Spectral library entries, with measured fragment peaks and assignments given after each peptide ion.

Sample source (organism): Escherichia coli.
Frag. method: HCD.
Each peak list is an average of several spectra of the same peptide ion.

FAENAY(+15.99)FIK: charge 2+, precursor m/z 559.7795
102.055   28 = imm(E)
103.054   26
120.081   999 = imm(F)
129.102   83 = y1-18
130.086   74 = y1-17
136.076   135 = imm(Y)
143.118   44
147.113   143 = y1
152.071   31
171.113   25
173.092   30 = int AE-28
175.119   29
191.118   377 = a2
199.180   41
201.087   36 = int AE
201.123   24
207.113   54
219.113   189 = b2
235.107   22
242.150   22
244.094   25 = int EN
260.197   79 = y2
297.120   32
327.133   21 = int Y(+15.99)F
365.144   30 = int NAY(+15.99)
386.166   24 = int AENA
398.172   21 = int AY(+15.99)F
407.266   102 = y3
476.179   26
512.213   27 = int NAY(+15.99)F
586.323   57 = y4
657.359   36 = y5
771.401   80 = y6
834.445   34
882.434   29 = y7-18
883.425   23 = y7-17
884.449   22
891.437   30
900.445   135 = y7
971.482   97 = y8
Confidence: confident, 99%

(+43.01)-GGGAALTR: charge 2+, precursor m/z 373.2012
101.035   219 = b1
101.071   87 = int GA-28
115.050   111 = int GG
127.050   63
129.066   80 = int GA
129.102   226
130.086   88
136.062   55
141.066   60
143.118   688
147.113   158
157.134   98
158.056   270 = b2
172.072   205
175.119   334 = y1
188.139   55
198.087   54
215.077   518 = b3
215.112   108
218.150   92
243.109   69
259.140   105 = y2-17
276.167   237 = y2
281.157   117
285.010   94
286.115   162 = b4
287.007   315
313.661   170
331.233   72
357.068   292
389.251   469 = y3
414.197   50
446.261   103
460.288   999 = y4
531.325   262 = y5
557.294   125
561.307   60
574.319   89
588.346   266 = y6
645.368   261 = y7
Confidence: confident, 99%